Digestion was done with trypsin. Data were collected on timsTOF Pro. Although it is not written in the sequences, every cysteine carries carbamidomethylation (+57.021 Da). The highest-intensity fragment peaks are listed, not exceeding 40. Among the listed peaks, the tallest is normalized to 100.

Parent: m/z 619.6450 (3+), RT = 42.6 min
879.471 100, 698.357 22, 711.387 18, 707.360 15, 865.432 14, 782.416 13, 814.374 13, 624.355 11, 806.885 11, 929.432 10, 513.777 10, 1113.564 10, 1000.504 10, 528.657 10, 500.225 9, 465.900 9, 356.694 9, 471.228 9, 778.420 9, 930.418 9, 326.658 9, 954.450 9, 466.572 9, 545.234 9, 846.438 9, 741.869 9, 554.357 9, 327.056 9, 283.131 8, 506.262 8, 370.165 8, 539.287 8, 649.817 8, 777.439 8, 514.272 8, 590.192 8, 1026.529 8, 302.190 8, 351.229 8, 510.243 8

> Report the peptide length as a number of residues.
It contains 17 residues.

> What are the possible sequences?
1) LNFSPGQSFPASQAHLR (99%)

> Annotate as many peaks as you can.
y(5): 624.355
y(6): 711.387
y(7): 782.416
y(8): 879.471
y(9): 1026.529
y(9)++: 513.777
y(10): 1113.564
y(12)++: 649.817
y(13)++: 698.357
y(14)++: 741.869
y(15)-NH3++: 806.885
b(8)-NH3: 814.374

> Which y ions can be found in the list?
y5, y6, y7, y8, y9, y10, y12, y13 and y14.

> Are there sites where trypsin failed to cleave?
None.

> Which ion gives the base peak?
m/z 879.471: y(8), the last 8 residues (PASQAHLR), charge 1+.

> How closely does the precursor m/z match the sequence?
Calculated m/z: 619.6516; error: -10.6 ppm.